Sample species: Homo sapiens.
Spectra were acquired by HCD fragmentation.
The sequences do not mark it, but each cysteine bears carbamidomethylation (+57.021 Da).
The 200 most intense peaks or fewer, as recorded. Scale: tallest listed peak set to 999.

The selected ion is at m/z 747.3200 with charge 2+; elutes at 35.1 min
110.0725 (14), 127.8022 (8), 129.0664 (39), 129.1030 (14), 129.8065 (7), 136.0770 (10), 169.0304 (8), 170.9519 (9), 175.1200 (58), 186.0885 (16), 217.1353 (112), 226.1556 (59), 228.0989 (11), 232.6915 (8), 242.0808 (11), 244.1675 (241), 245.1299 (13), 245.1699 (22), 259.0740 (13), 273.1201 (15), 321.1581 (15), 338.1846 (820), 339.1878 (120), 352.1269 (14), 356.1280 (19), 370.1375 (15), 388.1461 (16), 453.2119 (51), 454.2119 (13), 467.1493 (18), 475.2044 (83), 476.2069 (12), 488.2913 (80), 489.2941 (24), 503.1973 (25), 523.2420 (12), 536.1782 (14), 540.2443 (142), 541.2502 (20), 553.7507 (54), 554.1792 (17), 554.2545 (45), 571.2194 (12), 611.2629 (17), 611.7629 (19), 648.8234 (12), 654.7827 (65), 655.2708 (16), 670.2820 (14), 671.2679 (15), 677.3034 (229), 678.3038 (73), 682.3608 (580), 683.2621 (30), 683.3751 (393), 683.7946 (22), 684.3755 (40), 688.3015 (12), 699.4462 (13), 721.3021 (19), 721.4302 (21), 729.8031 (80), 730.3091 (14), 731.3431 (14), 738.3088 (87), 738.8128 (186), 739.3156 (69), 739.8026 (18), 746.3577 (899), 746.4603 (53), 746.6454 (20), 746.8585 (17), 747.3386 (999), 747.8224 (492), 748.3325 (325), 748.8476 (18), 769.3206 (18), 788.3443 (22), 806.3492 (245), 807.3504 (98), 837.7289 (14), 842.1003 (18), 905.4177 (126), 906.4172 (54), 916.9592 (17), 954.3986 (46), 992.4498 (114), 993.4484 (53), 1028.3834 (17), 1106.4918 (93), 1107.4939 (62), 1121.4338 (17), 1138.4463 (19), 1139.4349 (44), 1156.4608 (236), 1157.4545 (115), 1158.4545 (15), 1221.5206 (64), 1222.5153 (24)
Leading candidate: GAGSDNSVEHSDYR 99%
Modified residues: none
Formula: C59H88N20O26
Source protein: Pre-B-cell leukemia transcription factor 1 (PBX1, P40424)
Organism: Homo sapiens
Observed mass: 1492.625 Da
Explained peaks: 110.0725 = imm H, 129.0664 = b2, 136.0770 = imm Y, 175.1200 = y1, 186.0885 = b3, 273.1201 = b4, 321.1581 = y2-NH3, 338.1846 = y2, 339.1878 = y2 M+1, 370.1375 = b5-H2O, 388.1461 = b5, 453.2119 = y3, 454.2119 = y3 M+1, 540.2443 = y4, 541.2502 = y4 M+1, 553.7507 = y9(2+), 554.2545 = y9(2+) M+1, 571.2194 = b7-H2O, 611.2629 = y10(2+), 611.7629 = y10(2+) M+1, 654.7827 = y11(2+), 670.2820 = b8-H2O, 671.2679 = b8-NH3, 677.3034 = y5, 678.3038 = y5 M+1, 738.3088 = p-H2O(2+), 738.8128 = p-NH3(2+), 739.3156 = p-NH3(2+) M+1, 788.3443 = y6-H2O, 806.3492 = y6, 807.3504 = y6 M+1, 905.4177 = y7, 906.4172 = y7 M+1, 954.3986 = b10, 992.4498 = y8, 993.4484 = y8 M+1, 1106.4918 = y9, 1107.4939 = y9 M+1, 1138.4463 = b12-H2O, 1139.4349 = b12-NH3, 1156.4608 = b12, 1157.4545 = b12 M+1, 1158.4545 = b12 M+2, 1221.5206 = y10, 1222.5153 = y10 M+1